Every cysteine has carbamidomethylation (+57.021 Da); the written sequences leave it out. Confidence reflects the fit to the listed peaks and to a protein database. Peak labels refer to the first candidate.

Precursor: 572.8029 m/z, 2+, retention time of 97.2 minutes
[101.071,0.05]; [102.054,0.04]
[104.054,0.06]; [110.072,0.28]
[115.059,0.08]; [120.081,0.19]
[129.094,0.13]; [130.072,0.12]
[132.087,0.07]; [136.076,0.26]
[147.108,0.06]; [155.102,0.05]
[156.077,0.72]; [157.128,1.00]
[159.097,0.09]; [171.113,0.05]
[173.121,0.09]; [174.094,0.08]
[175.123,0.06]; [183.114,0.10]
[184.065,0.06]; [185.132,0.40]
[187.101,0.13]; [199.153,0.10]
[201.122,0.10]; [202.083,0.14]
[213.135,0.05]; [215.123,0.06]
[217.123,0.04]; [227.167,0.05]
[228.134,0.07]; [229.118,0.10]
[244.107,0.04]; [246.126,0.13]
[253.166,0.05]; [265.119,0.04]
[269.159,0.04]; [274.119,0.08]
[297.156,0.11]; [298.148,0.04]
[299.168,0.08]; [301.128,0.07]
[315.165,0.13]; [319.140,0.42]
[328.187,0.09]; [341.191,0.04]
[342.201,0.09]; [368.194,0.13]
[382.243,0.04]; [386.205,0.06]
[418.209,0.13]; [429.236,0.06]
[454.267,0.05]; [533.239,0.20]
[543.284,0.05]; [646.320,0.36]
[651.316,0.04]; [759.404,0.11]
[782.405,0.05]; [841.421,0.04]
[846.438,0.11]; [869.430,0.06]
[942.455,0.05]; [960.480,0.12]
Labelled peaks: 156.077 (y1 +H); 319.140 (y2 +Y); 418.209 (y3 +V); 533.239 (y4 +D); 646.320 (y5 +I); 759.404 (y6 +I); 846.438 (y7 +S); 960.480 (y8 +N); 386.205 (b4); 301.128 (y2-H2O); 368.194 (b4-H2O); 183.114 (int SI-H2O); 201.122 (int SI); 202.083 (int NS); 228.134 (int LN); 229.118 (int ID); 297.156 (int LNS-H2O); 315.165 (int LNS); 328.187 (int IDV); 342.201 (int IID); 429.236 (int SIID); 110.072 (immonium H); 136.076 (immonium Y)
Candidate peptides:
* ALNSIIDVYH 0.99
Chemical formula: C52H81N13O16; Mass error: -1.0 ppm; Share of listed intensity explained: 50%; From protein: Protein S100-A8 (S100A8, P05109); Residues: 8-17; Stretches of unproven order: A1-L2

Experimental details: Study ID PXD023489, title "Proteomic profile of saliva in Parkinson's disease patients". Source species: Homo sapiens. The sample: material: saliva. Proteins were subjected to digestion with trypsin. The instrument used was Q Exactive.